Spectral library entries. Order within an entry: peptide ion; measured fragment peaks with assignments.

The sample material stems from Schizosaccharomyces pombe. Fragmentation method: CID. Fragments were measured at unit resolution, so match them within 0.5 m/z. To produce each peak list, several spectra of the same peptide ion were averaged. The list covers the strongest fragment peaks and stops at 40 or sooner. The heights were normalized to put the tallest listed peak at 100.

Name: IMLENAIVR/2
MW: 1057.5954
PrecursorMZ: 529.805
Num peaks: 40
169.10 12
175.10 5 y1+
217.10 17 a2+
224.00 5
245.00 17 b2+
274.20 7 y2+
387.40 12 y3+
407.70 6 y7++
409.30 17
447.40 5
458.40 11 y4+
471.30 5
472.50 10
473.50 9
480.30 6
484.20 6
486.90 6
494.30 19
498.30 6
499.20 7
502.50 5
503.30 5
572.40 22 y5+
605.90 5
612.50 6
648.20 7
654.00 5
655.20 7 b6-NH3+
663.00 9
664.20 5
672.00 14
679.60 9
680.60 6
701.40 27 y6+
702.30 6 y6+ iso1
720.40 5
814.50 100 y7+
815.60 38 y7+ iso1
817.50 18
945.50 5 y8+
Conf.: 99%